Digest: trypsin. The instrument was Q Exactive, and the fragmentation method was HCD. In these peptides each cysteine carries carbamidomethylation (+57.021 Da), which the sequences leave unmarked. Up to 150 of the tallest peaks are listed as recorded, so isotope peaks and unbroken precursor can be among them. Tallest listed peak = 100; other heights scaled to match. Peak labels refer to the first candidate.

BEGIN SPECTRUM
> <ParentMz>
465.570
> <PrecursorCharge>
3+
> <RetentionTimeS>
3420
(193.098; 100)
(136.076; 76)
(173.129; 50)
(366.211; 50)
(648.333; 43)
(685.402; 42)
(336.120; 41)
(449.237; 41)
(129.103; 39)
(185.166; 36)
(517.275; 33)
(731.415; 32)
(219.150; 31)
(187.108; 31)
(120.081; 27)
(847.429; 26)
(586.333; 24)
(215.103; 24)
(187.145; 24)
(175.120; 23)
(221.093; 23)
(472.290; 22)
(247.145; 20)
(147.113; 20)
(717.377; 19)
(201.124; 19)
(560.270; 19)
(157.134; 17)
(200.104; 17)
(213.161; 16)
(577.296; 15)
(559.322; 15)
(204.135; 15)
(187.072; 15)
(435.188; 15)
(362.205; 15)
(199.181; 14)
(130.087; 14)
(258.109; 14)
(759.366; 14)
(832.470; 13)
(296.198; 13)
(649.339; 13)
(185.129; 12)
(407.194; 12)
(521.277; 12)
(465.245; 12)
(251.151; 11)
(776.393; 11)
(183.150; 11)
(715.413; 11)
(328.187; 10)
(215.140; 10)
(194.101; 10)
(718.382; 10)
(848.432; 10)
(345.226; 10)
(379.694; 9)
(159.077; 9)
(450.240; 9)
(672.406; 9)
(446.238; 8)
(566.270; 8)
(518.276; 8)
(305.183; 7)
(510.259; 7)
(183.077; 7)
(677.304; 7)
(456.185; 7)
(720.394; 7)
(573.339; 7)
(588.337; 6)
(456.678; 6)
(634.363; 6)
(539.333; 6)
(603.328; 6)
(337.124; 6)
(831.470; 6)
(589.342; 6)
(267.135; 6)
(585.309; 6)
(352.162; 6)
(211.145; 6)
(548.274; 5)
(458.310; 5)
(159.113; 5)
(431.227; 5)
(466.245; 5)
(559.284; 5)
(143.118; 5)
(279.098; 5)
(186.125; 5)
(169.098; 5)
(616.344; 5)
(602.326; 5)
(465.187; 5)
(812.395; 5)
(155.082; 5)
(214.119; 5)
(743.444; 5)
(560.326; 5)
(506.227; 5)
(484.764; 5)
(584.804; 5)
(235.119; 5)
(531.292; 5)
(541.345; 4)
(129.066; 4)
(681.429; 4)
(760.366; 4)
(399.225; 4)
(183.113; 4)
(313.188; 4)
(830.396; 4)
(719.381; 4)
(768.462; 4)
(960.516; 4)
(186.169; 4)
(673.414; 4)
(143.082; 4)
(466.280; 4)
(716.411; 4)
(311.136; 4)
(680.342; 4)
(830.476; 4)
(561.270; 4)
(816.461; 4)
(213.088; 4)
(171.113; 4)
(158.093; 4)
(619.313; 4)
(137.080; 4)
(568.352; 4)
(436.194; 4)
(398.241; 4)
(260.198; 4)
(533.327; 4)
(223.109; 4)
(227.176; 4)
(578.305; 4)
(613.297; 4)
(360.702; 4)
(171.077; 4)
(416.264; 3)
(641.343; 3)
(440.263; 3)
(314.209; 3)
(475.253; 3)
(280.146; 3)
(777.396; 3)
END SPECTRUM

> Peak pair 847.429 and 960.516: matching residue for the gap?
The difference is 113.087, which corresponds to leucine or isoleucine (L/I), residue mass 113.084.

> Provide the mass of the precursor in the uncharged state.
Neutral mass: 1393.688 Da; formula: (m/z − 1.00728) × 3.

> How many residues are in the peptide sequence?
The peptide is 14 residues long.

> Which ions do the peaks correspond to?
129.10 y1-H2O, 130.09 y1-NH3, 136.08 immonium Y, 137.08 immonium Y isotope, 147.11 y1, 186.13 y2-H2O, 187.11 y2-NH3, 193.10 a2, 194.10 a2 isotope, 204.14 y2, 221.09 b2, 280.15 y6-H2O(2+), 305.18 y3, 313.19 internal IAQ, 328.19 internal DVI, 336.12 b3, 337.12 b3 isotope, 362.21 y4, 379.69 y8-H2O(2+), 399.23 internal DVIA, 407.19 a4, 431.23 y5-H2O, 435.19 b4, 436.19 b4 isotope, 449.24 y5, 450.24 y5 isotope, 548.27 b5, 559.28 y6-H2O, 560.27 y6-NH3, 561.27 y6-NH3 isotope, 577.30 y6, 578.31 y6 isotope, 619.31 b6, 648.33 y7, 649.34 y7 isotope, 759.37 y8-NH3, 760.37 y8-NH3 isotope, 776.39 y8, 777.40 y8 isotope, 830.40 y9-NH3, 847.43 y9, 848.43 y9 isotope, 960.52 y10

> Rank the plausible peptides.
  GYDVIAQAQSGTGK - secure

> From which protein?
Eukaryotic initiation factor 4A-I (EIF4A1, P60842), residues 69 to 82; it is shared, with other genes numbering 1.

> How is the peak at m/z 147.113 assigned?
The signal at m/z 147.113 corresponds to y1, namely the last residue (K), charge 1+.

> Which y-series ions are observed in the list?
y1, y2, y3, y4, y5, y6, y7, y8, y9 and y10.

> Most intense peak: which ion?
That's a2 at m/z 193.098, in other words the first 2 residues (GY), charge 1+, minus CO.